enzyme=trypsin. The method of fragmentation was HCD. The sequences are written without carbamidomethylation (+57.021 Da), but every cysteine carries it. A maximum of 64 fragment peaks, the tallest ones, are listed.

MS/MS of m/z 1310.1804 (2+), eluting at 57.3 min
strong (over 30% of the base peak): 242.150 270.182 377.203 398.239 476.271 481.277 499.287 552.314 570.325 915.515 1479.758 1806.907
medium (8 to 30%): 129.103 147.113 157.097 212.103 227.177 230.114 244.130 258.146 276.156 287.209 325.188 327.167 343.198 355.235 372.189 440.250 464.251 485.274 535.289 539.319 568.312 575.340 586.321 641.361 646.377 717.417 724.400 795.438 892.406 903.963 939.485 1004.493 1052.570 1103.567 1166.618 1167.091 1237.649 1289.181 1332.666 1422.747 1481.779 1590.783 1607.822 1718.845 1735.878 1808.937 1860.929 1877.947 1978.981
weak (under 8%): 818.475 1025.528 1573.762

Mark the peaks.
y1 at 147.113, y2 at 276.156, y3 at 377.203, y4 at 476.271, y5 at 575.340, y6 at 646.377, y7 at 717.417, y9 at 915.515, y10 at 1052.570, y11 at 1166.618, y12 at 1237.649, y14 at 1422.747, y15 at 1479.758, y16 at 1607.822, y17 at 1735.878, y18 at 1806.907, y18²⁺ at 903.963, y19 at 1877.947, y19²⁺ at 939.485, y20 at 1978.981, y21²⁺ at 1025.528, b1 at 157.097, b2 at 270.182, b3 at 398.239, b4 at 499.287, b5 at 570.325, b6 at 641.361, y2-H2O at 258.146, y16-NH3 at 1590.783, y17-NH3 at 1718.845, y19-NH3 at 1860.929, y24-NH3²⁺ at 1167.091, b4-H2O at 481.277, b5-H2O at 552.314, b7-H2O at 724.400, b8-H2O at 795.438, a1 at 129.103, internal QT-H2O at 212.103, internal QT at 230.114, internal LQ at 242.150, internal TAA at 244.130, internal LQT-H2O at 325.188, internal LQT at 343.198, internal QTAA at 372.189, internal PTAAV at 440.250, internal PTAAVV at 539.319

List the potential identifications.
[+43.0058]-LLQTAATAAQQGGQANHPTAAVVTEK [firm, 99%]